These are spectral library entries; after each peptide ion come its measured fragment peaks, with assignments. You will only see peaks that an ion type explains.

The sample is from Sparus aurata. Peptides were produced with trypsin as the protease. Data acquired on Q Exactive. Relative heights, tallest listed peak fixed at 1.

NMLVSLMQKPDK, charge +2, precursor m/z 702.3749
1) 101.071;0.195 (imm(Q))
2) 104.053;0.231 (imm(M))
3) 129.102;0.324 (y1-H2O)
4) 130.086;0.122 (y1-NH3)
5) 147.112;0.217 (y1)
6) 201.123;0.122 (internal SL)
7) 218.095;0.730 (a2)
8) 246.090;1.000 (b2)
9) 257.160;0.153 (internal QK)
10) 260.105;0.294 (internal MQ)
11) 359.173;0.996 (b3)
12) 359.192;0.270 (y3)
13) 487.286;0.200 (y4)
14) 746.383;0.231 (y6)
15) 859.468;0.128 (y7)
16) 946.499;0.745 (y8)
17) 1158.651;0.204 (y10)
Conf.: very high